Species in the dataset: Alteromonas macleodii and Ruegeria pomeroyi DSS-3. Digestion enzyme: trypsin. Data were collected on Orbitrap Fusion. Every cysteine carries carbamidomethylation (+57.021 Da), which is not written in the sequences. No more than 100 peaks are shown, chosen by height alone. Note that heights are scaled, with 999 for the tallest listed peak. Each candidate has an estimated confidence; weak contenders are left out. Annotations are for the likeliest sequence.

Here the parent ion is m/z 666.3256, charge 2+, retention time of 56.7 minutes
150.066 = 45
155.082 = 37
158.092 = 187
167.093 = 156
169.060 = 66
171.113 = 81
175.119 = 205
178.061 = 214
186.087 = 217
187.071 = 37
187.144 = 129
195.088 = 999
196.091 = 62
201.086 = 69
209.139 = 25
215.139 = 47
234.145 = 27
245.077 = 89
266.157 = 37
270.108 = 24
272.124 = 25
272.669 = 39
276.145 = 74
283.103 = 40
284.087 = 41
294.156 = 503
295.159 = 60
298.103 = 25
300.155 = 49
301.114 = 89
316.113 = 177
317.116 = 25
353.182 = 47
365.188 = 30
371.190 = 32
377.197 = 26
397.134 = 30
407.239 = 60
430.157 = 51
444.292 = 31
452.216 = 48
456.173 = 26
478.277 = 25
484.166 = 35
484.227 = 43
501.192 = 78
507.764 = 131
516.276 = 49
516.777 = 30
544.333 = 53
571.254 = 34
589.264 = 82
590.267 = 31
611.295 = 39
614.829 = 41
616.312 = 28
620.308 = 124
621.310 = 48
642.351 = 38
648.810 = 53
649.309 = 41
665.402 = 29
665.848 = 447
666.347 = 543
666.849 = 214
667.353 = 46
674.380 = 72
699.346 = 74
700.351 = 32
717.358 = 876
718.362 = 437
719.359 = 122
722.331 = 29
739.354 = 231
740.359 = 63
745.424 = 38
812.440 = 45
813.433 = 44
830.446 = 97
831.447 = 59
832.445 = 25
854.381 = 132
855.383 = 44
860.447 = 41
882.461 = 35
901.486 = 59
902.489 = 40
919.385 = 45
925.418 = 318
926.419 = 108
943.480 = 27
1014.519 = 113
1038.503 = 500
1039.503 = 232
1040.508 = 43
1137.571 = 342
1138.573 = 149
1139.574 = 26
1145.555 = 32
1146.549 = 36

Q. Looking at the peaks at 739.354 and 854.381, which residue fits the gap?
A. The gap equals 115.027 and corresponds to aspartate (D), which has a residue mass of 115.027.

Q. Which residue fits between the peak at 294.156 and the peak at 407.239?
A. It works out to 113.083, which fits leucine or isoleucine (L/I) (residue mass 113.084).

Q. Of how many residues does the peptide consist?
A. It has 12 residues.

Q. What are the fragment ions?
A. 175.119 y1, 377.197 y3, 611.295 y5, 739.354 y6, 854.381 y7, 925.418 y8, 1038.503 y9, 1137.571 y10, 195.088 b2, 294.156 b3, 407.239 b4, 478.277 b5, 158.092 y1-NH3, 722.331 y6-NH3, 276.145 b3-H2O, 167.093 a2, 187.071 internal AD, 300.155 internal LAD, 196.091 b2 isotope, 295.159 b3 isotope, 740.359 y6 isotope, 855.383 y7 isotope, 926.419 y8 isotope, 1039.503 y9 isotope, 1040.508 y9 2nd isotope, 1138.573 y10 isotope, 1139.574 y10 2nd isotope

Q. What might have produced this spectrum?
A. GHVLADQYAMAR
Confidence: 0.90
Likely also present: NADEALPPASMSK [z=2] - 186.087 b2, 234.145 y2, 301.114 b3, 430.157 b4, 452.216 y4, 501.192 b5, 620.308 y6, 717.358 y7, 830.446 y8, 901.486 y9, 1145.555 y11